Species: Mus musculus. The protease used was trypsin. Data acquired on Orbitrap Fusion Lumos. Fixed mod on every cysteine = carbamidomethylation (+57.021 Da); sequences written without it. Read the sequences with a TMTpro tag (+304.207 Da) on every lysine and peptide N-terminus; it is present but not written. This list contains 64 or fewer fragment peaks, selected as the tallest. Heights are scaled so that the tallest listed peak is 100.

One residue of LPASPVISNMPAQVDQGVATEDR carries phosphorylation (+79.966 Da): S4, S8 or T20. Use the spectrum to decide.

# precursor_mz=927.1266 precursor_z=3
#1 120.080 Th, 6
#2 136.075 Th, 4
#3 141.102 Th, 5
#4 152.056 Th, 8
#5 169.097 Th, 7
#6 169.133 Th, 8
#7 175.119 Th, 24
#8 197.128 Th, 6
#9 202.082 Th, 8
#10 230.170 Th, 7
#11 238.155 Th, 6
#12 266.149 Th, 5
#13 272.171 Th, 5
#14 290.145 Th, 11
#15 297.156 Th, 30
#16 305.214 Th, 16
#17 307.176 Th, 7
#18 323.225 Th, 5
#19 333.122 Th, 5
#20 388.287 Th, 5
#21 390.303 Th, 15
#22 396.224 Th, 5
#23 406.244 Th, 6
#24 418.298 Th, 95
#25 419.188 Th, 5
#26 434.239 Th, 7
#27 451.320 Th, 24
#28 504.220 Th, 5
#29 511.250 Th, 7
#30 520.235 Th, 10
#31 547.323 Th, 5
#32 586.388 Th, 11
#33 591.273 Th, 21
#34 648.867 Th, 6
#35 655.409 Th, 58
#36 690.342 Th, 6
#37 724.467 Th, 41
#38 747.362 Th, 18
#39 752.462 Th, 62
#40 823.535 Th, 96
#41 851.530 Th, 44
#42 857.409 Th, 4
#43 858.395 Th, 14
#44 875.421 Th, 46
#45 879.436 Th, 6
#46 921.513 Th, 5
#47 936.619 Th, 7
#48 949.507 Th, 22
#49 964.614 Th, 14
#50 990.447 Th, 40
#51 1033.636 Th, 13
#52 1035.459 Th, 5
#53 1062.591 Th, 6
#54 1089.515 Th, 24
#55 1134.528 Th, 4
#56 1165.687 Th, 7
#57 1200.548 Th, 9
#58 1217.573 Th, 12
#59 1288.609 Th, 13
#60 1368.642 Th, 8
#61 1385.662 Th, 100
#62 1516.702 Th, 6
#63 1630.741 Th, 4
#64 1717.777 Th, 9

On the basis of b6 at 949.507, b7 at 1062.591 and y16 at 1717.777, the site that fits is S4, not S8. The site that agrees with y8 at 875.421, y9 at 990.447 and y13 at 1385.662 is S4 and not T20. Modified at S4: LPAS(ph)PVISNMPAQVDQGVATEDR.

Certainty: 0.99
Annotation:
175.12: y1
290.15: y2
419.19: y3
520.24: y4
591.27: y5
690.34: y6
747.36: y7
875.42: y8
990.45: y9
1089.52: y10
1217.57: y11
1288.61: y12
1385.66: y13
1516.70: y14
1630.74: y15
1717.78: y16
418.30: b1
586.39: b3
949.51: b6
1062.59: b7
857.41: y8-18
858.40: y8-17
1200.55: y11-17
1368.64: y13-17
655.41: b4-98
752.46: b5-98
851.53: b6-98
964.61: b7-98
1165.69: b9-98
390.30: a1
921.51: a6
141.10: PA-28 internal
169.10: PA internal
169.13: PV-28 internal
197.13: PV internal
202.08: SN internal
297.16: PAQ internal
333.12: SNM internal
396.22: PAQV internal
511.25: PAQVD internal
305.21: whole tag